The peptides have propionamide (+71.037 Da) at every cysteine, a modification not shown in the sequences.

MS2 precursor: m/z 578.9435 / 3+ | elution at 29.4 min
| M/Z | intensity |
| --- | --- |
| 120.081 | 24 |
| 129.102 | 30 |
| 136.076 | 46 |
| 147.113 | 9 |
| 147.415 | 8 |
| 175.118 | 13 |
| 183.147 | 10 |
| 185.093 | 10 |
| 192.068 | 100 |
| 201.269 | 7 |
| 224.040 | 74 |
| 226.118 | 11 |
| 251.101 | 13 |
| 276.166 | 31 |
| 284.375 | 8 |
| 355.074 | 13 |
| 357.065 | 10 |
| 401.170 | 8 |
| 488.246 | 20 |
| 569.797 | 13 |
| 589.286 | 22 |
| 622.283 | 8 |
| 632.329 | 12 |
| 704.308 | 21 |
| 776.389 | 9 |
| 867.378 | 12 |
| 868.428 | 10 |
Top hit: EKPSTDPLYDTPDTR (90%)
Mods: none; Monoisotopic mass: 1733.8108 Da; Precursor error: -1.2 ppm; Precursor neutral mass: 1733.809 Da; Order taken from the database: E1-L8, P12-D13
Peak identities: 175.118 (y1+); 276.166 (y2+); 488.246 (y4+); 589.286 (y5+); 704.308 (y6+); 867.378 (y7+); 868.428 (b8+); 136.076 (immonium Y)

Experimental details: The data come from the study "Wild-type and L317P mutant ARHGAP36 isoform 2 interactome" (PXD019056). Organism(s): Mus musculus. Conditions of this sample: strain: NIH-3T3; material: fibroblast cells; treatment: retroviral transduction of ARHGAP36-LAP; time: 24 hours after transduction; medium: DMEM with 10% calf serum; extract: LAP tandem affinity purification (anti-GFP and S-protein beads), on-bead digest. Digest: trypsin.